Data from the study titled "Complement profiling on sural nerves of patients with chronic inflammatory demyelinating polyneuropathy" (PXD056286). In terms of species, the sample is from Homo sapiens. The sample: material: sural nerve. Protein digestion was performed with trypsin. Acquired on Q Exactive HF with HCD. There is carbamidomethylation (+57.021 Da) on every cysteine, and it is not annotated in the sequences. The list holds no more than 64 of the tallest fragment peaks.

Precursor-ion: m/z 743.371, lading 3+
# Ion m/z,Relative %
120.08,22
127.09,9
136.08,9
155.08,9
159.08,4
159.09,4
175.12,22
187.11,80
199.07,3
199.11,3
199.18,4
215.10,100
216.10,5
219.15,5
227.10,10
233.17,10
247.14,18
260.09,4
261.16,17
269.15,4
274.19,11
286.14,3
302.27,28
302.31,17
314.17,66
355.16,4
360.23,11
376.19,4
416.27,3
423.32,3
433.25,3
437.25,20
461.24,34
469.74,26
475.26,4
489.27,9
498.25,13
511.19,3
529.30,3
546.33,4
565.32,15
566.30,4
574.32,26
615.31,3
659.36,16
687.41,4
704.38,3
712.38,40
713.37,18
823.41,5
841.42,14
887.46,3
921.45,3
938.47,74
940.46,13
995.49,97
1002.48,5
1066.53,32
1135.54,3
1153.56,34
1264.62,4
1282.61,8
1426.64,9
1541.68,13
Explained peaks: 175.12: y1 +R | 274.19: y2 +V | 437.25: y3 +Y | 565.32: y4 +Q | 712.38: y5 +F | 841.42: y6 +E | 938.47: y7 +P | 469.74: y7++ | 995.49: y8 +G | 498.25: y8++ | 1066.53: y9 +A | 1153.56: y10 +S | 1282.61: y11 +Q(deam) | 1541.68: y14 +DGS | 215.10: b2 +DV | 314.17: b3 +V | 461.24: b4 +F | 574.32: b5 +L | 687.41: b6 +I | 823.41: y6-H2O | 921.45: y7-NH3 | 187.11: a2 | 546.33: a5 | 127.09: internal GP-CO | 155.08: internal GP | 159.08: internal SA | 199.11: internal PE-CO | 219.15: internal VF-CO | 227.10: internal PE | 233.17: internal FL-CO | 247.14: internal VF | 260.09: internal DGS | 261.16: internal FL | 286.14: internal IDG | 355.16: internal AGPE | 360.23: internal VFL | 489.27: internal FLID | 120.08: immonium F | 136.08: immonium Y
Suggested sequence: DVVFLIDGSQ(deam)SAGPEFQYVR
Est. probability: 85%
Next best: DVVFLIDGSQSAGPEFQYVR picked at isotope +1 (prob. 10%)
Modifications: deamidation on Q10 | Elemental formula: C101H150N24O33 | Matched intensity: 84% | Organism: Homo sapiens | Precursor neutral mass: 2227.091 Da | Stretches of unproven order: D1-V2, D7-S9